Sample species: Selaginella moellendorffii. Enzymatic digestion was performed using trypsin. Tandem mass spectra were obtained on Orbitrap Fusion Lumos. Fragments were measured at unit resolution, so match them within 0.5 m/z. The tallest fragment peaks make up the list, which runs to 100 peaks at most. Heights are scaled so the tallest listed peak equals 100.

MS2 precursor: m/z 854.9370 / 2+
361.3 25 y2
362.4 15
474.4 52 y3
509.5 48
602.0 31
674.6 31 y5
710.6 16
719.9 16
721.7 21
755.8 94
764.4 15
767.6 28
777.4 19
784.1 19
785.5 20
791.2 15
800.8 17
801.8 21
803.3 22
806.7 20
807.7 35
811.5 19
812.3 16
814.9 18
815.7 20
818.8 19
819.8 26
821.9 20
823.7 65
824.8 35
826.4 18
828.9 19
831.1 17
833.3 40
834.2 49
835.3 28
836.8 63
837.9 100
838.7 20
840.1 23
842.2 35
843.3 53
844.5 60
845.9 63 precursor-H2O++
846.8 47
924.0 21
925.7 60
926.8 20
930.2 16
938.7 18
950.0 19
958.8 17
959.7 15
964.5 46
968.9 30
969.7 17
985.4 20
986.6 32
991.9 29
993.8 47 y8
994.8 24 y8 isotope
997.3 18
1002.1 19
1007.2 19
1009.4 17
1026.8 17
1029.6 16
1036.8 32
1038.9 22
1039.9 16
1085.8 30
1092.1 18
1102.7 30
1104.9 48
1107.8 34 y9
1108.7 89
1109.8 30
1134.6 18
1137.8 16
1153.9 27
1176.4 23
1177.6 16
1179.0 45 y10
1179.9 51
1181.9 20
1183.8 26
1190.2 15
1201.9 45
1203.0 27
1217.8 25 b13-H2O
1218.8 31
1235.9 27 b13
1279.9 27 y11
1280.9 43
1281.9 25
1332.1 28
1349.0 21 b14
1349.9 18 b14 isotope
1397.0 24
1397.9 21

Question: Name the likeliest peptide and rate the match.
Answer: SAISATANGDFTVIWR
Conf.: very strong